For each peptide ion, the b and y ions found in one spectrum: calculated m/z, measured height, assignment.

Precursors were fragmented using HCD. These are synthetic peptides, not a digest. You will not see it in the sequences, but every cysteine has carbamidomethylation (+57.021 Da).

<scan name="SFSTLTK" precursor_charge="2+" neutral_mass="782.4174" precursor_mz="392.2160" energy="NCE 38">
<masses>147.113 235.108 248.160 361.245 462.292 549.324 696.393</masses>
<heights>0.48 0.15 1.00 0.25 0.12 0.42 0.03</heights>
<ion>"y1" "b2" "y2" "y3" "y4" "y5" "y6"</ion>
</scan>

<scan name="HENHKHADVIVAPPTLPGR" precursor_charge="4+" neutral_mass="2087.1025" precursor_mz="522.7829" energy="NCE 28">
<masses>165.100 175.119 267.109 272.166 320.692 329.193 356.837 369.219 394.532 427.555 442.277 451.234 485.218 518.211 534.752 543.325 591.294 640.378 640.828 676.347 737.430 808.468 823.924 1351.687</masses>
<heights>0.02 0.05 0.07 0.02 0.17 0.24 0.01 1.00 0.05 0.08 0.06 0.08 0.08 0.02 0.29 0.15 0.61 0.74 0.57 0.92 0.27 0.04 0.02 0.01</heights>
<ion>"y3++" "y1" "b2" "y5++" "y6++" "y3" "b9+++" "y7++" "b10+++" "b11+++" "y4" "b12+++" "b8++" "b4" "b9++" "y5" "b10++" "y6" "b11++" "b12++" "y7" "y8" "b15++" "b12"</ion>
</scan>

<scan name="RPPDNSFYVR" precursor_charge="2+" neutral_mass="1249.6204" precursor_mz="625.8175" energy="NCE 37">
<masses>175.119 254.161 274.187 334.162 351.214 407.696 437.251 466.241 489.227 499.241 538.762 547.767 580.284 584.319 667.316 671.351 785.394 814.384 900.421 977.448 997.474 1076.516 1094.526</masses>
<heights>1.00 0.06 0.08 0.04 0.02 0.03 0.06 0.46 0.02 0.19 0.02 0.57 0.07 0.08 0.32 0.11 0.89 0.55 0.27 0.46 0.64 0.17 0.83</heights>
<ion>"y1" "b2" "y2" "b6++" "b3" "b7++" "y3" "b4" "b8++" "y8++" "b9++" "y9++" "b5" "y4" "b6" "y5" "y6" "b7" "y7" "b8" "y8" "b9" "y9"</ion>
</scan>

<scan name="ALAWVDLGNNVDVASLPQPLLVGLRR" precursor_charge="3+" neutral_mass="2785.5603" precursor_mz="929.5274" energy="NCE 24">
<masses>175.119 185.128 256.166 442.245 462.311 541.313 574.867 631.409 656.340 674.925 710.443 759.978 769.424 817.491 826.446 867.025 940.489 981.068 1009.579 1066.121 1123.634 1153.600 1173.169 1266.208 1301.727</masses>
<heights>0.06 0.24 0.24 0.29 0.07 0.26 0.21 0.04 0.13 0.04 0.07 0.07 0.11 0.10 0.05 0.06 0.04 0.17 0.65 0.23 1.00 0.07 0.62 0.13 0.13</heights>
<ion>"y1" "b2" "b3" "b4" "y8++" "b5" "y10++" "y11++" "b6" "y12++" "y13++" "y14++" "b7" "y15++" "b8" "y16++" "b9" "y18++" "y19++" "y20++" "y21++" "b11" "y22++" "y23++" "y24++"</ion>
</scan>

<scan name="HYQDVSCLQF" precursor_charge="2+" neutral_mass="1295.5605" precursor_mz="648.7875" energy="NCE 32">
<masses>166.086 294.145 301.130 322.145 365.661 429.188 544.215 643.283 730.315 890.346 1003.430</masses>
<heights>0.94 0.24 0.36 0.35 0.13 0.13 0.84 0.91 0.42 1.00 0.33</heights>
<ion>"y1" "y2" "b2" "b5++" "b6++" "b3" "b4" "b5" "b6" "b7" "b8"</ion>
</scan>

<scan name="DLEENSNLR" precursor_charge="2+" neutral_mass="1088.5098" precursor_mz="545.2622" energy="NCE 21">
<masses>175.119 229.118 288.203 302.164 358.161 402.246 431.207 487.203 487.749 489.278 601.246 603.321 688.278 732.363 802.321 861.406 915.405</masses>
<heights>0.09 0.72 0.07 0.01 0.35 0.09 0.34 0.13 0.08 0.21 0.04 0.46 0.03 0.79 0.01 1.00 0.04</heights>
<ion>"y1" "b2" "y2" "y5++" "b3" "y3" "y7++" "b4" "y8++" "y4" "b5" "y5" "b6" "y6" "b7" "y7" "b8"</ion>
</scan>

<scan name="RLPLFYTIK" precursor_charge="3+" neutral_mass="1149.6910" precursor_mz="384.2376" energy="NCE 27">
<masses>147.113 184.126 260.197 262.658 270.192 336.192 361.245 367.245 480.329 524.308 627.398 671.376</masses>
<heights>0.25 0.06 0.18 0.04 1.00 0.05 0.24 0.05 0.99 0.55 0.21 0.41</heights>
<ion>"y1" "b3++" "y2" "y4++" "b2" "y5++" "y3" "b3" "b4" "y4" "b5" "y5"</ion>
</scan>

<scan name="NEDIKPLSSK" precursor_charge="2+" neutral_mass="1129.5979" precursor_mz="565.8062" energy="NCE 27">
<masses>147.113 234.145 244.093 321.177 330.208 359.120 386.750 434.261 444.263 472.204 492.753 508.785 531.314 600.299 659.409 697.352 772.493 810.436 887.520 897.468 984.500 1016.562</masses>
<heights>0.18 0.16 0.51 0.17 0.01 0.77 0.07 0.03 0.32 0.25 0.04 0.43 1.00 0.03 0.56 0.01 0.42 0.07 0.59 0.07 0.06 0.04</heights>
<ion>"y1" "y2" "b2" "y3" "y6++" "b3" "y7++" "y4" "y8++" "b4" "b9++" "y9++" "y5" "b5" "y6" "b6" "y7" "b7" "y8" "b8" "b9" "y9"</ion>
</scan>

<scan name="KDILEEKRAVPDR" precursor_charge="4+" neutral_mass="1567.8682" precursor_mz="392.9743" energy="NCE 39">
<masses>175.119 194.103 244.129 290.146 300.174 357.206 357.213 387.199 421.254 470.297 485.775 486.267 550.296 557.304 599.340 606.838 713.405</masses>
<heights>1.00 0.10 0.14 0.16 0.01 0.22 0.22 0.58 0.35 0.03 0.20 0.16 0.33 0.18 0.01 0.46 0.04</heights>
<ion>"y1" "y3++" "b2" "y2" "b5++" "y6++" "b3" "y3" "y7++" "b4" "y8++" "y4" "y9++" "y5" "b5" "y10++" "y6"</ion>
</scan>

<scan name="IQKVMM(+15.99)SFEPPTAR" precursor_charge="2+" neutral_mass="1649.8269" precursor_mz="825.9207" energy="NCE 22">
<masses>175.119 242.150 370.245 469.313 541.309 600.354 670.352 705.349 747.389 769.379 817.420 904.452 981.490 1051.488 1110.532 1182.528 1281.597 1409.692</masses>
<heights>0.13 0.23 0.10 0.27 1.00 0.12 0.14 0.61 0.11 0.09 0.49 0.13 0.12 0.17 0.51 0.36 0.14 0.08</heights>
<ion>"y1" "b2" "b3" "b4" "y5" "b5" "y6" "y12++" "b6" "y13++" "y7" "y8" "b8" "y9" "b9" "y10" "y11" "y12"</ion>
</scan>

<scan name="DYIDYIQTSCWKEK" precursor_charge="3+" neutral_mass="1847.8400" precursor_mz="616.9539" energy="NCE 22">
<masses>147.113 276.155 279.098 375.684 392.182 404.250 419.200 469.724 507.209 533.753 590.295 670.272 671.827 729.340 750.360 783.356 785.882 837.392 867.414 938.440 1066.499 1179.583</masses>
<heights>0.01 0.01 0.32 0.01 0.06 0.01 0.01 0.01 0.01 0.02 0.06 0.01 0.11 0.65 0.01 0.01 1.00 0.01 0.01 0.02 0.01 0.01</heights>
<ion>"y1" "y2" "b2" "y5++" "b3" "y3" "y6++" "y7++" "b4" "y8++" "y9++" "b5" "y10++" "y11++" "y5" "b6" "y12++" "y6" "y13++" "y7" "y8" "y9"</ion>
</scan>

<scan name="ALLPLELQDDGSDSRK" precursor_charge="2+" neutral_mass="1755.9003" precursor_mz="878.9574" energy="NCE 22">
<masses>147.113 185.128 298.213 390.246 625.286 637.392 649.326 730.355 764.353 786.897 993.562 1007.439 1108.589 1120.523 1249.566 1362.650 1367.669 1459.702</masses>
<heights>0.03 0.12 0.06 0.11 0.02 0.04 0.12 1.00 0.12 0.21 0.06 0.05 0.05 0.07 0.04 0.03 0.03 0.16</heights>
<ion>"y1" "b2" "b3" "y3" "y11++" "b6" "y6" "y13++" "y7" "y14++" "b9" "y9" "b10" "y10" "y11" "y12" "b13" "y13"</ion>
</scan>

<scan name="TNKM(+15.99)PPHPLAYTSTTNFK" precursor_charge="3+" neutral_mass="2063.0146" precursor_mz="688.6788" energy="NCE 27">
<masses>147.113 216.098 294.181 344.193 408.224 411.700 491.228 509.272 516.768 552.287 610.320 621.822 633.819 684.342 690.351 697.352 738.878 778.382 787.404 798.399 822.393 828.906 860.922 885.928 924.969 959.462 961.463 981.991 1032.500 1145.584 1242.636 1573.801</masses>
<heights>0.10 0.21 0.09 0.12 0.06 0.11 0.11 0.03 0.08 0.07 0.03 0.34 0.02 0.02 0.08 0.05 0.05 0.04 1.00 0.12 0.16 0.09 0.51 0.10 0.60 0.02 0.15 0.02 0.23 0.05 0.16 0.04</heights>
<ion>"y1" "b2" "y2" "b3" "y3" "b7++" "b4" "y4" "b9++" "b10++" "y5" "y11++" "b11++" "b12++" "y12++" "y6" "y13++" "b14++" "y14++" "y7" "b7" "b15++" "y15++" "b16++" "y16++" "b17++" "y8" "y17++" "y9" "y10" "y11" "y14"</ion>
</scan>